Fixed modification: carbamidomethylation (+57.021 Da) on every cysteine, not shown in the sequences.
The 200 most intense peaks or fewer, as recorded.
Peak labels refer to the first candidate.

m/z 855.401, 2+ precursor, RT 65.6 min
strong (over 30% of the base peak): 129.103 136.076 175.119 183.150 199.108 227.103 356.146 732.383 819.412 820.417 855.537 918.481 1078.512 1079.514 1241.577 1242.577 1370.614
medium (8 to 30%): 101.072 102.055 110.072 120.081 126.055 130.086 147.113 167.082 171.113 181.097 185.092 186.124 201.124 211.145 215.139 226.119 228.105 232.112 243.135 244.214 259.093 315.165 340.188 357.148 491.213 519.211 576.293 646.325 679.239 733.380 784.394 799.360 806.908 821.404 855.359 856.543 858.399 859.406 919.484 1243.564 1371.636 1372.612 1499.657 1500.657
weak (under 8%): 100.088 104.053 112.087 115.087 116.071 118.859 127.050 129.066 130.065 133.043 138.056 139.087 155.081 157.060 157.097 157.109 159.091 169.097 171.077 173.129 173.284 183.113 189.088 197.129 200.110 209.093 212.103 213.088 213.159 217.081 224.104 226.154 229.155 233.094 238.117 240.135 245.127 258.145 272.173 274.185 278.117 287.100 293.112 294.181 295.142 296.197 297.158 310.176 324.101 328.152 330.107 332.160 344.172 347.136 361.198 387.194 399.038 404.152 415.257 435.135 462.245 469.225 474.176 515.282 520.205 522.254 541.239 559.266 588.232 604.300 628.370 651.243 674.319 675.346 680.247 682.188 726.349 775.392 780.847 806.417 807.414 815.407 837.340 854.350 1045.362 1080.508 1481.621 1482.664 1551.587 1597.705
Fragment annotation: y1 +R at 175.119, y2 +W at 361.198, y3 +T at 462.245, y4 +N at 576.293, y5 +V at 675.346, y6 +G at 732.383, y7 +S at 819.412, y8 +V at 918.481, y9 +C at 1078.512, y10 +Y at 1241.577, y11 +E at 1370.614, y12 +E at 1499.657, b2 +IP at 211.145, b3 +E at 340.188, b4 +E at 469.225, y1-H2O at 157.109, y2-NH3 at 344.172, y4-NH3 at 559.266, a2 at 183.150, int VNT-H2O at 297.158, int VNT at 315.165, int PEE at 356.146, int PEEY at 519.211, int PEEYC at 679.239, immonium E at 102.055, immonium R-NH3 at 112.087, immonium C(cam) at 133.043, immonium Y at 136.076, immonium W at 159.091, int PEE iso1 at 357.148, int PEEYC iso1 at 680.247, y6 iso1 at 733.380, y7 iso1 at 820.417, y8 iso1 at 919.484, y9 iso1 at 1079.514, y10 iso1 at 1242.577, y12 iso1 at 1500.657
Top candidate: IPEEYCVSGVNTWR
Conf.: 99%
Competing matches: none found
Calculated monoisotopic mass: 1708.7879 Da
Bond coverage: 12 of 13
From protein: Myoferlin (MYOF, Q9NZM1)
Residues whose order the peaks leave open: I1-P2

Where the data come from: Sample species: Homo sapiens. The study characterises protein phosphorylation changes in human primary macrophages infected with influenza A virus (H3N2 Udorn) for 6 hours, compared with uninfected cells. Digested lysates were fractionated by strong cation exchange, and the fractions were phosphopeptide-enriched and analysed by LC-MS/MS. Experimental condition: material: primary macrophages; treatment: influenza A virus infection (H3N2 Udorn); time: 6 h; extract: phosphopeptide enrichment (iron affinity); method: Q Exactive positive DDA top10 HCD, 110 min gradient. Fragmentation used: HCD.